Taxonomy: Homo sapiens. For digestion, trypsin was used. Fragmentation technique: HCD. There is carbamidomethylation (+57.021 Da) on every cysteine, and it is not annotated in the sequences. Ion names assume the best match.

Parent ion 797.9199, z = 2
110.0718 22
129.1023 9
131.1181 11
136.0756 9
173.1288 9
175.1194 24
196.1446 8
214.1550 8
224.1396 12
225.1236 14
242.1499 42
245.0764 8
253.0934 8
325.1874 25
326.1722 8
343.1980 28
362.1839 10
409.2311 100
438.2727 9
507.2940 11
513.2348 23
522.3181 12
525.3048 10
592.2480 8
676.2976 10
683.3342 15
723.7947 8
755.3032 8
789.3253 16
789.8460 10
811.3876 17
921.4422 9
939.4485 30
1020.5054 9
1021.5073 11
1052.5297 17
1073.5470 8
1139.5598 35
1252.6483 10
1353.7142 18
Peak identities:
mz,ion
409.2311,y3
242.1499,b2
1139.5598,y9
939.4485,y7
343.1980,b3
325.1874,b3-H2O
175.1194,y1
110.0718,H immonium
811.3876,y6
1052.5297,y8
225.1236,b2-NH3
522.3181,y4
224.1396,b2-H2O
525.3048,b5-H2O
1252.6483,y10
438.2727,b4-H2O
326.1722,b3-NH3
214.1550,a2
Peptide call: LQTLSIQQ(+0.98)CLPHR
Match confidence: highly likely
Close rivals: none found
Mods: deamidation on Q8
Formula: C68H115N21O21S
Calculated monoisotopic mass: 1593.8297 Da
Error: -2.8 ppm
Backbone bonds with an ion: 9 of 12
Protein: Interferon epsilon (IFNE, Q86WN2)
Residues: 45-57
Protein's organism: Homo sapiens
Precursor neutral mass: 1593.825 Da
Stretches of unproven order: L1-Q2, Q8-C9, P11-H12